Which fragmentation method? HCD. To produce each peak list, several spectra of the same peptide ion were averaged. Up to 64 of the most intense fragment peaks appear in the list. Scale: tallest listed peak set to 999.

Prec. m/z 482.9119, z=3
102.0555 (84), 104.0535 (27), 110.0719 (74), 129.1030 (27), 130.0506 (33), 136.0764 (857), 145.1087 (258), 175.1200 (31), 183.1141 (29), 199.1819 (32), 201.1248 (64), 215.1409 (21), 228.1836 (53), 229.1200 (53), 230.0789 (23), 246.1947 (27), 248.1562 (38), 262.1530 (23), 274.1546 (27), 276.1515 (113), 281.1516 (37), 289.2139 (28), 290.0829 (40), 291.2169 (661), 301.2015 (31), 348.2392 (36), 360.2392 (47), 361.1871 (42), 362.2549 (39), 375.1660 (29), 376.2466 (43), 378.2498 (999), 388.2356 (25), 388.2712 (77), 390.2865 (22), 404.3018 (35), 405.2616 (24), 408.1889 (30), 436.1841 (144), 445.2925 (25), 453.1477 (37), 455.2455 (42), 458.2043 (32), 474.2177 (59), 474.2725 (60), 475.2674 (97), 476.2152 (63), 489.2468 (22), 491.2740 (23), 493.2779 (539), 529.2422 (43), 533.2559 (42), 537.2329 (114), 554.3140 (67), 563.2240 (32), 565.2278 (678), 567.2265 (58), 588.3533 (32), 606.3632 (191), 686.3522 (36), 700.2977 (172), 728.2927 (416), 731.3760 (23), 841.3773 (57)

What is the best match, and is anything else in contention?
(itraq4)-MC(cam)EYIIDSK(itraq4), 99%

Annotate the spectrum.
102.06 is immonium E, 104.05 is immonium M, 136.08 is immonium Y, 145.11 is intact tag, 201.12 is int ID-28, 229.12 is int ID, 248.16 is a1, 276.15 is b1, 290.08 is int C(cam)E, 291.22 is y1, 360.24 is y2-18, 378.25 is y2, 408.19 is a2, 436.18 is b2, 453.15 is int C(cam)EY, 475.27 is y3-18, 493.28 is y3, 537.23 is a3, 565.23 is b3, 588.35 is y4-18, 606.36 is y4, 700.30 is a4, 728.29 is b4, 841.38 is b5

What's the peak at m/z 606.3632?
The peak at m/z 606.3632 is assigned to y4, which represents the last 4 residues (IDSK), charge 1+.

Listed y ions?
y1, y2, y3 and y4.

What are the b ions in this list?
b1, b2, b3, b4 and b5.